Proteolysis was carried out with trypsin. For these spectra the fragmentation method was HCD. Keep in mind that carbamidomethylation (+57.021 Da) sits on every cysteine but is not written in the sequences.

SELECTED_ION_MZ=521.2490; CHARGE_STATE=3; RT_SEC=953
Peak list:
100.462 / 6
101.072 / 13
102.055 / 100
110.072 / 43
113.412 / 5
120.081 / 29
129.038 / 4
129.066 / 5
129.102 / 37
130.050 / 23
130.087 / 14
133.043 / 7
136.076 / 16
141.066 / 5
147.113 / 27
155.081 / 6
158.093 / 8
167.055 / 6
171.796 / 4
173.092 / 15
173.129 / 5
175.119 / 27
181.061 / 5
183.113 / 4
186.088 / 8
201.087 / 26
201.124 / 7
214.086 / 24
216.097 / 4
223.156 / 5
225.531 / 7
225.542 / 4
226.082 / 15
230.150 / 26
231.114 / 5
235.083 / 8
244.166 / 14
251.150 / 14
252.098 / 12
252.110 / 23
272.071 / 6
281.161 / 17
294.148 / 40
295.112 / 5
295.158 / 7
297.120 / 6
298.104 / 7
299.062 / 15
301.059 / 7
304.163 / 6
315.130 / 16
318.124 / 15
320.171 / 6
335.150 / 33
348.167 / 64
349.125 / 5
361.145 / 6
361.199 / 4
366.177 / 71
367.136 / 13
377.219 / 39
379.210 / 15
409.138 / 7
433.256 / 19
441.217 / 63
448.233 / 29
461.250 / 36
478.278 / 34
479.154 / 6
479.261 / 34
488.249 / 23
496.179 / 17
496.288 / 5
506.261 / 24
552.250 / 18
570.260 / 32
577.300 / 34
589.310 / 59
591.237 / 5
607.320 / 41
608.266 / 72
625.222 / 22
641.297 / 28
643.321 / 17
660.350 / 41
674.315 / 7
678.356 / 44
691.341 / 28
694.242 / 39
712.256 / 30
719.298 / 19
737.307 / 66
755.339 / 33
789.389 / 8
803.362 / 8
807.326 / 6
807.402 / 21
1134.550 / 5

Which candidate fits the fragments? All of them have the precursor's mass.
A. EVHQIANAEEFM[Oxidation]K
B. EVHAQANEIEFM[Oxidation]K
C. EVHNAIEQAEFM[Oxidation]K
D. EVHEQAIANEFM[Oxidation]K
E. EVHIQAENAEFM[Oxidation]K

E, namely EVHIQAENAEFM[Oxidation]K.

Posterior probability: 99%
Marked peaks: imm Q 101.072 | a1 102.055 | imm H 110.072 | imm F 120.081 | y1-H2O 129.102 | y1-NH3 130.087 | y1 147.113 | internal NA-CO 158.093 | internal AE-CO 173.092 | internal NA 186.088 | internal AE 201.087 | a2 201.124 | internal HI-CO 223.156 | y2-CH4SO 230.150 | internal HI 251.150 | y2 294.148 | internal FM[Oxidation] 295.112 | b5-H2O++ 295.158 | internal AEN-H2O 297.120 | b5++ 304.163 | internal AEN 315.130 | b3-H2O 348.167 | b3 366.177 | y3-CH4SO 377.219 | internal HIQ 379.210 | y3 441.217 | b4-H2O 461.250 | internal VHIQ 478.278 | b4 479.261 | y4-CH4SO 506.261 | y4-H2O 552.250 | y4 570.260 | y5-CH4SO 577.300 | b5-H2O 589.310 | b5 607.320 | y5 641.297 | b6-H2O 660.350 | b6 678.356 | y6-CH4SO 691.341 | y6 755.339 | b7-H2O 789.389 | b7 807.402